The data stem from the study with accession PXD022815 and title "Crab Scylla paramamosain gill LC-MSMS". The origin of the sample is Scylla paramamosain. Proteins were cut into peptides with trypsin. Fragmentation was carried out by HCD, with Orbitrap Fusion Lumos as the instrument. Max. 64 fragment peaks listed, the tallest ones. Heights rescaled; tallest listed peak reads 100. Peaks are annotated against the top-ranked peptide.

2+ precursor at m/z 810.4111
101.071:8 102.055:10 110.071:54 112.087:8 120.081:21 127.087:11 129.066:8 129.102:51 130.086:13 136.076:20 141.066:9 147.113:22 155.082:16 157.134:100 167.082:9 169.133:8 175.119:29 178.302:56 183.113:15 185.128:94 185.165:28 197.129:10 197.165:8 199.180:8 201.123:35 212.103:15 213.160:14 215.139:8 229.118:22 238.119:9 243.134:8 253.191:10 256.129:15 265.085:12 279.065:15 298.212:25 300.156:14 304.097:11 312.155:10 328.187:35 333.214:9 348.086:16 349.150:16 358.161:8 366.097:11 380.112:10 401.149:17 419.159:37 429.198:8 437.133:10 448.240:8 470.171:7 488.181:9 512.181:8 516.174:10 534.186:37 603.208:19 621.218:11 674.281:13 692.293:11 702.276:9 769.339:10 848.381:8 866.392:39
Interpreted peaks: 102.055 (E immonium), 129.102 (y1-H2O), 130.086 (y1-NH3), 147.113 (y1), 157.134 (a2), 185.128 (b2), 238.119 (int PGT-H2O), 256.129 (int PGT), 298.212 (b3), 328.187 (int LVD), 333.214 (y3), 348.086 (int M(diox)DS-H2O), 358.161 (int DLE), 366.097 (int M(diox)DS), 380.112 (int TM(diox)D), 419.159 (int PGTM(diox)), 437.133 (int GTM(diox)D), 448.240 (y4), 534.186 (int PGTM(diox)D), 621.218 (int PGTM(diox)DS), 769.339 (y7), 848.381 (y8-H2O), 866.392 (y8)
Peptide matches:
1. AILVDLEPGTM(diox)DSVK - high
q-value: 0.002
Observed mass: 1618.808 Da